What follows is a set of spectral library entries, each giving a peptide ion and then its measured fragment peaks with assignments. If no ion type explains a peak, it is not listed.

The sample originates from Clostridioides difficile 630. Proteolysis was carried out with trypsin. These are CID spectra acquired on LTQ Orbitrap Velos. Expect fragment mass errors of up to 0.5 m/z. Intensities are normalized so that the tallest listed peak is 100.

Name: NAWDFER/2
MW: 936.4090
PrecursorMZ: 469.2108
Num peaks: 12
186.1 13 b2+
304.3 3 y2+
355.2 4 b3-NH3+
372.3 16 b3+
451.4 23 y3+
452.4 7 y3+ iso1
487.3 3 b4+
566.3 42 y4+
734.4 3 y5-H2O+
752.4 100 y5+
763.5 5 b6+
823.5 5 y6+
Reliability: 0.99

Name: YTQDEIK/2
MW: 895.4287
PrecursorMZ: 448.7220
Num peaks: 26
147.0 3 y1+
237.1 24 a2+
247.1 1 b2-H2O+
260.2 12 y2+
265.1 27 b2+
375.2 3 b3-H2O+
389.3 3 y3+
439.9 100 parent-H2O++
504.3 11 y4+
505.3 2 y4+ iso1
508.2 3 b4+
509.3 1 b4+ iso1
614.4 5 y5-H2O+
615.4 7 y5-NH3+
616.4 2 y5-NH3+ iso1
619.3 5 b5-H2O+
632.4 83 y5+
633.4 17 y5+ iso1
637.3 9 b5+
638.3 2 b5+ iso1
715.5 2 y6-H2O+
732.4 3 b6-H2O+
733.4 20 y6+
734.4 6 y6+ iso1
750.3 4 b6+
751.4 1 b6+ iso1
Reliability: 0.99

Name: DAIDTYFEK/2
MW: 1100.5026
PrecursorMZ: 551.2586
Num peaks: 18
187.1 6 b2+
300.1 10 b3+
405.3 3 y3-H2O+
415.3 3 b4+
423.2 4 y3+
458.4 16 y7++
542.1 100 parent-H2O++
586.3 6 y4+
661.3 2 b6-H2O+
687.4 11 y5+
784.4 4 y6-H2O+
802.4 70 y6+
803.4 4 y6+ iso1
826.4 2 b7+
897.5 3 y7-H2O+
915.5 32 y7+
927.5 14 a8+
955.5 5 b8+
Reliability: 0.99

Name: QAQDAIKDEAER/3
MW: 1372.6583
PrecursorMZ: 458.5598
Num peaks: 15
175.2 2 y1+
374.3 34 y6++
425.2 12 b4-H2O+
430.9 18 y7++
452.6 100 parent-H2O+++
466.4 23 y8++
497.2 9 b5-NH3+
498.3 2 b5-NH3+ iso1
504.3 5 y4+
523.9 18 y9++
609.3 13 b6-H2O+
619.3 20 y5+
620.3 5 y5+ iso1
627.4 2 b6+
747.4 3 y6+
Reliability: 0.99

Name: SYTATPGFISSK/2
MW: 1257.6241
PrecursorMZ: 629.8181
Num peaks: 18
223.1 3 a2+
251.1 2 b2+
352.2 2 b3+
395.3 2 a4+
405.2 3 b4-H2O+
496.0 12 y10-H2O++
506.3 10 b5-H2O+
524.3 7 b5+
621.0 100 parent-H2O++
718.4 2 y7-NH3+
735.4 24 y7+
736.5 6 y7+ iso1
836.4 10 y8+
837.5 2 y8+ iso1
907.5 6 y9+
1008.6 7 y10+
1009.6 3 y10+ iso1
1112.6 3 b11+
Reliability: 0.99

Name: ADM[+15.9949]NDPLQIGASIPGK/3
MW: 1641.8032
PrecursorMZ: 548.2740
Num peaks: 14
301.2 22 y3+
414.3 9 y4+
451.3 26 b8++
501.4 14 y5+
507.8 55 b9++
536.4 47 b10++
572.4 22 y6+
629.3 100 y7+
630.4 8 y7+ iso1
660.2 14 b6+
662.9 46 b13-H2O++
671.9 23 b13++
742.5 35 y8+
901.4 41 b8+
Reliability: 0.99